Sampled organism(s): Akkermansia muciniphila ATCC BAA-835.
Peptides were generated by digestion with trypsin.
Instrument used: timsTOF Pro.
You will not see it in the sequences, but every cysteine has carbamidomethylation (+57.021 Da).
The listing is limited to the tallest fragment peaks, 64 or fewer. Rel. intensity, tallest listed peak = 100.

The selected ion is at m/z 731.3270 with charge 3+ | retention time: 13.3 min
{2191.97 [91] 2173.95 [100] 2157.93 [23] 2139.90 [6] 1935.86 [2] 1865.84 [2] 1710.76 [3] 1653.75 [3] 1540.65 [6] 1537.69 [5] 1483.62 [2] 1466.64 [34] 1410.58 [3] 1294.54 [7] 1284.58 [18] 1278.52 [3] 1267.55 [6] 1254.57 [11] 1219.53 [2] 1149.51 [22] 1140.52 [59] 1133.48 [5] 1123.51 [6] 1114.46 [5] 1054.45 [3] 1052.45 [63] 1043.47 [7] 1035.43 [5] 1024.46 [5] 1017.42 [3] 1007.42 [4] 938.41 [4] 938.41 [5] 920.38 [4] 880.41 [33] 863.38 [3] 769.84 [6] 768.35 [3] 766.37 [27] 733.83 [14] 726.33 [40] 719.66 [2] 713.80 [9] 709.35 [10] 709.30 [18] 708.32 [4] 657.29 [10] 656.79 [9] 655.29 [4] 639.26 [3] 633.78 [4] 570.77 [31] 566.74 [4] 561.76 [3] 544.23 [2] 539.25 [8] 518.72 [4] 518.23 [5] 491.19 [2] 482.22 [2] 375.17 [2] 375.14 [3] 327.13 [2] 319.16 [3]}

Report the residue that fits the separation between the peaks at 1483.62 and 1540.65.
Delta = 57.03; match: glycine (G) (residue mass 57.02).

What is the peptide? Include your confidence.
  QQNHFAPDNPYNGGIGYGDK	almost certain

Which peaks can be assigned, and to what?
y3 319.16 | y4 482.22 | y5 539.25 | y7 709.35 | y8 766.37 | y9 880.41 | y10 1043.47 | y11 1140.52 | y11++ 570.77 | y12 1254.57 | y14 1466.64 | y14++ 733.83 | y15 1537.69 | y18 1935.86 | b5 655.29 | b6 726.33 | b8 938.41 | b9 1052.45 | b10 1149.51 | b11++ 656.79 | b12++ 713.80 | b13 1483.62 | b14 1540.65 | b15 1653.75 | b16 1710.76 | y9-NH3 863.38 | y11-NH3 1123.51 | y11-H2O++ 561.76 | b4-NH3 491.19 | b6-H2O 708.32 | b6-NH3 709.30 | b9-NH3 1035.43 | b9-NH3++ 518.23 | b10-NH3++ 566.74 | b11-H2O 1294.54 | a9 1024.46 | prec 2191.97 | internal-PDN 327.13 | internal-NPY 375.17 | b11++ isotope 657.29

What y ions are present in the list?
y3, y4, y5, y7, y8, y9, y10, y11, y12, y14, y15 and y18.

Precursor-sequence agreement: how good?
Theoretical m/z = 731.3312, thus error = -5.8 ppm.

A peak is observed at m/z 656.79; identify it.
At m/z 656.79 the ion is b11++, which denotes the first 11 residues (QQNHFAPDNPY), charge 2+.

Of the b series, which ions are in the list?
b5, b6, b8, b9, b10, b11, b12, b13, b14, b15 and b16.